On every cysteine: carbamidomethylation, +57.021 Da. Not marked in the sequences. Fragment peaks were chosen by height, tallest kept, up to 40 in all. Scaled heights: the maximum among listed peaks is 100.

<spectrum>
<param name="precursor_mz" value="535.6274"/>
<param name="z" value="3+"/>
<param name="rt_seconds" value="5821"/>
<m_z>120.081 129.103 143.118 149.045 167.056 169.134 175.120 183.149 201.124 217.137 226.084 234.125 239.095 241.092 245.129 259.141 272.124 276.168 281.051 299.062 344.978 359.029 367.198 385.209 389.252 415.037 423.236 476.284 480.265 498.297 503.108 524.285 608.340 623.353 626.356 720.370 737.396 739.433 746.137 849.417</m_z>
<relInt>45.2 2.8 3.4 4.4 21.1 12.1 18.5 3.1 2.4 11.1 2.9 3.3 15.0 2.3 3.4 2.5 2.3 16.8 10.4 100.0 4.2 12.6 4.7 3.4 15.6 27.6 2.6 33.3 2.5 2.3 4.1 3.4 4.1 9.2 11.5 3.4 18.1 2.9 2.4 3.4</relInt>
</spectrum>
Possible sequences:
- LPSSIAGLENFSLTR: 0.99
Matched intensity: 45% | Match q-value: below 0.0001 | Protein match: DUF1013 domain-containing protein (Pden_2258, A1B4A6) | Position in protein: 204-218 | Residues the ladder does not order: L1-S4, A6-G7
Peak annotations: 120.081: immonium F | 175.120: y1+ | 183.149: a2+ | 201.124: internal SI | 259.141: y2-NH3+ | 272.124: internal PSS | 276.168: y2+ | 367.198: b4-H2O+ | 385.209: b4+ | 389.252: y3+ | 476.284: y4+ | 498.297: b5+ | 608.340: b7-H2O+ | 623.353: y5+ | 626.356: b7+ | 720.370: y6-NH3+ | 737.396: y6+ | 739.433: b8+ | 849.417: y7-NH3+

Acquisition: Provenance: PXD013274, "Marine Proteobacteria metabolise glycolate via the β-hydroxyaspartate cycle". Source organism: Paracoccus denitrificans PD1222. Sample conditions: strain: PD1222; material: cells; time: mid-exponential phase; extract: SDS lysate, tryptic peptides (SP3). The peptides come from proteins digested with trypsin. Spectra were acquired on Q Exactive.